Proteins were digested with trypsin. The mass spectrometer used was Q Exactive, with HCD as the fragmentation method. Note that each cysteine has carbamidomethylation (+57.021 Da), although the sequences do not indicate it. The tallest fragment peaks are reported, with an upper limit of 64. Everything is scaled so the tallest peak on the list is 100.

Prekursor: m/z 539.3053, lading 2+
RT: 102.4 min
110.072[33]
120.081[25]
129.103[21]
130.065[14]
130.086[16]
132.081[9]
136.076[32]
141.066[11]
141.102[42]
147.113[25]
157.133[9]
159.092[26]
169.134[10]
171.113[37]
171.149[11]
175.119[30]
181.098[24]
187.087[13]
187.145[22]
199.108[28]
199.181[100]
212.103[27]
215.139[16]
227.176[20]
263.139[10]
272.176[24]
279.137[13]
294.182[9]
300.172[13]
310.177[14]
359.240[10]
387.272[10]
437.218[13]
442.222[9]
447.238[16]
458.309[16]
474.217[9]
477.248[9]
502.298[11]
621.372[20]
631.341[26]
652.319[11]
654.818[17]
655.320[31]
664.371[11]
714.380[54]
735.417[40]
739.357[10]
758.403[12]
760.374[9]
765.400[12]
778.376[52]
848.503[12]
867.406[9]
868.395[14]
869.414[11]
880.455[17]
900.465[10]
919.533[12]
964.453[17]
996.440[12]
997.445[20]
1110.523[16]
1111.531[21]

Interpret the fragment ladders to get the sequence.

The uncharged mass of the precursor at m/z 539.3053 (2+) is 1076.596 Da.

y ions: C-terminus first, starting mass water plus a proton (19.018):
y1 175.119: +156.101 = R
y3 359.240: +184.121 = possibly A + L/I (order not shown)
y4 458.309: +99.069 = V
y5 621.372: +163.063 = Y
y6 735.417: +114.045 = N
y7 848.503: +113.086 = L/I
y8 919.533: +71.030 = A
From the last y ion up to MH+: 158.07 = possibly A + S, or G + T (order not shown)

Reading, N- to C-terminus: [158.07]ALNYV[184.121]R (unresolved stretches are given as masses). Leu and Ile weigh the same, so both are written L.

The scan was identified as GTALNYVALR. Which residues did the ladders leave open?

The gap of 158.07 is GT, calculated 158.069.
The gap of 184.121 is AL, calculated 184.121.
Its calculated mass is 1076.598 Da, and the precursor gives 1076.596.

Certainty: 99%
Fragment matches:
mz,ion
136.076,Y immonium
141.066,b2-H2O
175.119,y1
212.103,b3-H2O
359.240,y3
458.309,y4
621.372,y5
735.417,y6
848.503,y7
919.533,y8